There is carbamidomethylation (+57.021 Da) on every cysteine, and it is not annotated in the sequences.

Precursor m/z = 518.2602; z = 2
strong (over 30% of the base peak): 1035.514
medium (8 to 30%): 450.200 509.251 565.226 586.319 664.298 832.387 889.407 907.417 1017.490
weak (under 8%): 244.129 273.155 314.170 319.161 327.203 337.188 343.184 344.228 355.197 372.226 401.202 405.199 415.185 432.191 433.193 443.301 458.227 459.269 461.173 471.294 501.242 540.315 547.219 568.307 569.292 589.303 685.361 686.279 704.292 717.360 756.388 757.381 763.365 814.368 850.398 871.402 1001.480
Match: KGSVVDMDGK 0.99
Mods: none
Theoretical neutral mass: 1034.5066 Da
Error: -0.8 ppm
Matched intensity: 81%
Bond coverage: 9 of 9
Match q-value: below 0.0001
Source protein: Elongation factor P (efp, B8H1A0)
Observed mass: 1034.506 Da
Residues whose order the peaks leave open: none
Fragment ions:
  244.129 int(GSV)
  273.155 b3
  314.170 int(VVD)
  319.161 y3
  344.228 a4
  355.197 b4-NH3
  372.226 b4
  401.202 int(SVVD)
  432.191 y4-H2O
  450.200 y4
  461.173 int(VDMD)
  471.294 b5
  509.251 prec-H2O++
  547.219 y5-H2O
  565.226 y5
  568.307 b6-H2O
  569.292 b6-NH3
  586.319 b6
  664.298 y6
  717.360 b7
  763.365 y7
  814.368 b8-H2O
  832.387 b8
  850.398 y8
  871.402 b9-H2O
  889.407 b9
  907.417 y9
  1035.514 prec

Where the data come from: Taxon: Caulobacter vibrioides NA1000. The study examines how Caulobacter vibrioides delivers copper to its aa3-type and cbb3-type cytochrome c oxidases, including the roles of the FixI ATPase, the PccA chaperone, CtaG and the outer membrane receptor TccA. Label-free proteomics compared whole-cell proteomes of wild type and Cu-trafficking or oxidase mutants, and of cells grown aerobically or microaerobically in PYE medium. The sample: strain: NA1000; material: whole cells. Cleaved with trypsin. Analysis was carried out on timsTOF Pro.